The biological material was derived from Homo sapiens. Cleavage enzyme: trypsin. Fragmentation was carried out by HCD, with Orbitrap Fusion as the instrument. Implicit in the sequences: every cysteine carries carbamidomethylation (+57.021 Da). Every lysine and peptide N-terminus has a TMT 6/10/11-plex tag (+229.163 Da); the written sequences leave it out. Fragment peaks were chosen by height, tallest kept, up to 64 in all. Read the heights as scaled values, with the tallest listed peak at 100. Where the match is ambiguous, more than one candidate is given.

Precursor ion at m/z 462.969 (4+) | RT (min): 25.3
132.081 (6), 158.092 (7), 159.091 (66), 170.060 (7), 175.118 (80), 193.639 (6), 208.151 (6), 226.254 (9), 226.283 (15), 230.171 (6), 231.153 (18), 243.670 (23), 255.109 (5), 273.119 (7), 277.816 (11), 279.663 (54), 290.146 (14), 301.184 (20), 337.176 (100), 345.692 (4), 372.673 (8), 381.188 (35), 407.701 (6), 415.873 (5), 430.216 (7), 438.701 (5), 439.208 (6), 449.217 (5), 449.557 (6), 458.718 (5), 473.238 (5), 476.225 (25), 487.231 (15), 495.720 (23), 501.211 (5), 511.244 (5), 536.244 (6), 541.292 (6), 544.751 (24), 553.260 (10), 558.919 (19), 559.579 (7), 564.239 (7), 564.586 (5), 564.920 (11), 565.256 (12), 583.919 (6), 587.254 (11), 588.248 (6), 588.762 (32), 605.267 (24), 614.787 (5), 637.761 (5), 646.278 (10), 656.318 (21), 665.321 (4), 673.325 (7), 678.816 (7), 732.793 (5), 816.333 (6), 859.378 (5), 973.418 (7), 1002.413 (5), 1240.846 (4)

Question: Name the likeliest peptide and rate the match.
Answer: RGDDWNDREWDR 0.99

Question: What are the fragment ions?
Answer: 337.176 (b4^2), 175.118 (y1), 159.091 (imm. W), 279.663 (b3^2), 381.188 (y5^2), 588.762 (y8^2), 476.225 (y3), 544.751 (b7^2), 605.267 (y4), 495.720 (y7^2), 656.318 (b4-NH3), 558.919 (b11^3), 290.146 (y2), 587.254 (y4-H2O), 646.278 (y9^2), 372.673 (y5-NH3^2), 273.119 (y2-NH3), 158.092 (y1-NH3), 430.216 (b5^2), 973.418 (y7-NH3), 230.171 (tag ion), 193.639 (b1^2), 541.292 (b3-NH3), 637.761 (y9-NH3^2), 438.701 (y6^2)

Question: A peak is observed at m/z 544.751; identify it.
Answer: m/z 544.751 represents b7^2, namely the first 7 residues (RGDDWND), charge 2+.

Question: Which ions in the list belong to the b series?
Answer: b1, b3, b4, b5, b7 and b11.